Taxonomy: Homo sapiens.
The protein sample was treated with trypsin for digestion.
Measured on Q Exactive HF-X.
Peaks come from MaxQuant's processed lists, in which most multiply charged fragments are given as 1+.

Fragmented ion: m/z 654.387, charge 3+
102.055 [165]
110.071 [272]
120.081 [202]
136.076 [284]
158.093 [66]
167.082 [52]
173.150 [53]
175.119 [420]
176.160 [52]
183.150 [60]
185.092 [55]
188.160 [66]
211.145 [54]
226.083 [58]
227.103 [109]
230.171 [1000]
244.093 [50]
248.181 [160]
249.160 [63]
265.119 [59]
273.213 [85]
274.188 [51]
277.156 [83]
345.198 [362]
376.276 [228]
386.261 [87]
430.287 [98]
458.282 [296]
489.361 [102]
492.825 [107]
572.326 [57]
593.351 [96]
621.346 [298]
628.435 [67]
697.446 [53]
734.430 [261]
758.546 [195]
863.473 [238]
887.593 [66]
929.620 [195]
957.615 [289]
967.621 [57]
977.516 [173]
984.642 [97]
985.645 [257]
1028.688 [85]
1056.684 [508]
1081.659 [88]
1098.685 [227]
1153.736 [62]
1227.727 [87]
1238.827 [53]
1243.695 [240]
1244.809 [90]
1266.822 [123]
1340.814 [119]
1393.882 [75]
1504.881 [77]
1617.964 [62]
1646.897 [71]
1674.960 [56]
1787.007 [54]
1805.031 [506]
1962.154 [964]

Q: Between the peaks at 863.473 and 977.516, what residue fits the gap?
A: Peak-to-peak difference 114.043; matches asparagine (N), residue mass 114.043.

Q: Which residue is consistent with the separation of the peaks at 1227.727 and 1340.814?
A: A gap of 113.087 fits leucine or isoleucine (L/I), residue mass 113.084.

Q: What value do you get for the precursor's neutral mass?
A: The m/z less the proton mass (1.00728), all multiplied by 3, is 1960.139 Da.

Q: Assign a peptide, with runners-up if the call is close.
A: {"[+229.1629]-DLYLENPEIK[+229.1629]IR": "firm"}

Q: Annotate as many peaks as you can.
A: 230.171 is tag ion; 175.119 is y1; 345.198 is b1; 621.346 is b3; 458.282 is b2; 136.076 is Imm-Y; 734.430 is b4; 863.473 is b5; 1098.685 is y7; 758.546 is y4; 977.516 is b6; 102.055 is Imm-E; 1340.814 is y9; 492.825 is y6++; 430.287 is a2; 984.642 is y6; 593.351 is a3; 1081.659 is y7-NH3; 1227.727 is y8; 628.435 is y3-NH3; 887.593 is y5; 158.093 is y1-NH3; 967.621 is y6-NH3; 697.446 is internal PEIK[+229.1629]

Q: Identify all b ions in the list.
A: b1, b2, b3, b4, b5 and b6.